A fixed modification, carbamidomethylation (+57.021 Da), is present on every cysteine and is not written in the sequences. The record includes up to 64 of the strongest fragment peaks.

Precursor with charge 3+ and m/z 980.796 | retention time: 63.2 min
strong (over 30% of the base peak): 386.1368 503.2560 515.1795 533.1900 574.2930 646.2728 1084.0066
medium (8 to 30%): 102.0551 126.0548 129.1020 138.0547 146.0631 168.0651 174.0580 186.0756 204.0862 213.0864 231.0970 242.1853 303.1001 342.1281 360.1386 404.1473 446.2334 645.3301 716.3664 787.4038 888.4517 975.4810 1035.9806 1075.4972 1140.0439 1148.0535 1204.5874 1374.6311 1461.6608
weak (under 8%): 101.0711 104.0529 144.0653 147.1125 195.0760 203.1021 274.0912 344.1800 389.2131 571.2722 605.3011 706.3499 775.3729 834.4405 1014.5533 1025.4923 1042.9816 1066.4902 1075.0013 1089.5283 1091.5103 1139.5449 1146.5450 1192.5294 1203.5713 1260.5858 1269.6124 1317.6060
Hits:
1. (ac)-METELKPPGPQQTSGGGGGNSTAAAAGGNQK (confidence 0.99)
Mods: acetylation on the N-terminus
Elemental formula: C119H194N38O47S
Calculated monoisotopic mass: 2939.3679 Da
Share of listed intensity explained: 83%
Bonds covered: 24 of 30
From protein: Transcription factor SOX-2 (SOX2, P48431)
Location: 5-35
Organism: Homo sapiens
Neutral mass: 2939.366 Da
Order taken from the database: P7-G9, P10-T13, N29-Q30
Peak labels: 101.0711 = imm(Q), 102.0551 = imm(E), 104.0529 = imm(M), 129.1020 = y1-H2O, 146.0631 = a1, 147.1125 = y1, 174.0580 = b1, 203.1021 = int ET-CO, 213.0864 = int ET-H2O, 231.0970 = int ET, 242.1853 = int LK, 303.1001 = b2, 342.1281 = int ETE-H2O, 344.1800 = int TEL, 360.1386 = int ETE, 386.1368 = b3-H2O, 389.2131 = y3, 404.1473 = b3, 446.2334 = y4, 503.2560 = y5, 515.1795 = b4-H2O, 533.1900 = b4, 574.2930 = y6, 605.3011 = int PPGPQQ, 645.3301 = y7, 646.2728 = b5, 716.3664 = y8, 787.4038 = y9, 888.4517 = y10, 975.4810 = y11, 1025.4923 = b9, 1075.0013 = y25-H2O 2+, 1075.4972 = y25-NH3 2+, 1084.0066 = y25 2+, 1089.5283 = y12, 1146.5450 = y13, 1148.0535 = y26 2+, 1203.5713 = y14, 1204.5874 = y27 2+, 1260.5858 = y15, 1317.6060 = y16, 1374.6311 = y17, 1461.6608 = y18

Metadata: Biological source: Homo sapiens. Conditions of this sample: method: strong cation exchange fractionation; extract: strong cation exchange peptide fraction; fraction: SCX fraction 2. Acquired with HCD fragmentation.